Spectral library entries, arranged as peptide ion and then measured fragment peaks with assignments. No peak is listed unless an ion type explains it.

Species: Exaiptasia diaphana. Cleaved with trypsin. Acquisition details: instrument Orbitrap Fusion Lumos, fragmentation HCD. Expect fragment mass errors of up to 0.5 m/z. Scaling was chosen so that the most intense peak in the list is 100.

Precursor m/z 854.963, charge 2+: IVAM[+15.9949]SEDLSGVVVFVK
120.13 40.9 "imm(F)"
129.14 58.7 "y1-H2O"
147.13 49.7 "y1"
185.16 100.0 "a2"
213.22 83.9 "b2"
228.18 22.7 "y2-H2O"
246.18 33.5 "y2"
284.22 62.4 "b3"
393.28 64.1 "y3"
431.28 23.0 "b4"
492.37 50.3 "y4"
500.25 19.2 "b5-H2O"
591.43 34.0 "y5"
747.61 39.6 "y7"
762.49 18.9 "b7"
834.58 66.5 "y8"
835.57 39.2 "y8 13C"
947.67 37.8 "y9"
948.61 24.2 "y9 13C"
1062.70 43.6 "y10"
1063.64 27.6 "y10 13C"
1191.75 28.1 "y11"
1192.73 24.2 "y11 13C"
1278.77 56.0 "y12"
Assignment confidence: 99%

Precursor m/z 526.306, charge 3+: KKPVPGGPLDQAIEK
129.16 65.1 "b2++ or y1-H2O"
147.16 23.6 "y1"
276.18 17.1 "y2"
381.53 14.9 "b8++"
453.40 15.9 "b4"
457.27 18.2 "y8++"
460.26 13.4 "y4"
532.40 17.5 "b5-H2O"
563.01 29.5 "y11++"
589.37 100.0 "b6-H2O"
590.36 34.7 "b6-H2O 13C"
664.50 14.7 "b7"
703.40 31.1 "y6"
704.42 14.4 "y6 13C"
816.48 17.6 "y7"
Assignment confidence: 99%